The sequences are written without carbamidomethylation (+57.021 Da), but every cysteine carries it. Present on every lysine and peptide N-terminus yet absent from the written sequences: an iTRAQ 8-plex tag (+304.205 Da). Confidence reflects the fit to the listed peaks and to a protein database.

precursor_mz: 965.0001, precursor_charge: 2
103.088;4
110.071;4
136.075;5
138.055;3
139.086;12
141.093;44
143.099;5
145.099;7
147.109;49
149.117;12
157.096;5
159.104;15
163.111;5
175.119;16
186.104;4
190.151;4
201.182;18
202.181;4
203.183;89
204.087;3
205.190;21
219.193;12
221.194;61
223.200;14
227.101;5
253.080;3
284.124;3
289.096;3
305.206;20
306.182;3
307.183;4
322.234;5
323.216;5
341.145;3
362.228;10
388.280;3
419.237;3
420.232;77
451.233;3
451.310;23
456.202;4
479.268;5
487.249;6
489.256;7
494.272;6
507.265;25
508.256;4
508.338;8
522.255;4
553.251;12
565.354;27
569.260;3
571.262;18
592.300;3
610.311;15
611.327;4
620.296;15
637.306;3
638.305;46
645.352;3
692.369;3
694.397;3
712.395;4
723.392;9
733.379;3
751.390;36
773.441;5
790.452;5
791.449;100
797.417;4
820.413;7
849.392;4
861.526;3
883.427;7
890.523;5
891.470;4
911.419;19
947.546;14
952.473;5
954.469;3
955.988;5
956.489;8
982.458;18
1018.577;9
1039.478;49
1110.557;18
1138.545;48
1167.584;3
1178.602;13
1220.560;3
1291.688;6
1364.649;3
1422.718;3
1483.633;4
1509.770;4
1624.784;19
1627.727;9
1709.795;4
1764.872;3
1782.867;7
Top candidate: DSMICAGVPEGGK [99%]
PTMs: only the fixed ones; Chemical formula: C67[13C]14H137N21[15N]2O26S2; Monoisotopic mass: 1927.9957 Da; Mass error: -5.2 ppm; Cleavages seen: 12 of 12; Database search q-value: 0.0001
Fragment matches: internal GV 157.096, internal PE 227.101, internal PEG 284.124, internal CAG 289.096, internal PEGG 341.145, b(1) 420.232, y(1) 451.310, a(2) 479.268, b(2)-H2O 489.256, b(2) 507.265, y(2) 508.338, y(3) 565.354, a(3) 610.311, b(3)-H2O 620.296, b(3) 638.305, y(4) 694.397, a(4) 723.392, b(4)-H2O 733.379, b(4) 751.390, y(5)-H2O 773.441, y(5) 791.449, a(5) 883.427, y(6) 890.523, b(5) 911.419, y(7) 947.546, precursor-H2O++ 955.988, precursor-NH3++ 956.489, b(6) 982.458, y(8) 1018.577, b(7) 1039.478, a(8) 1110.557, b(8) 1138.545, y(9) 1178.602, y(10) 1291.688, b(10) 1364.649, y(11) 1422.718, y(12) 1509.770

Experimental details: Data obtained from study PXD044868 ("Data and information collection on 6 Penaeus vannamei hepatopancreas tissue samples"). organism=Penaeus vannamei. Sample conditions: material: hepatopancreas; treatment: white spot syndrome virus infection; time: 12 h post infection. Proteolysis: trypsin. The spectra were recorded on Q Exactive HF.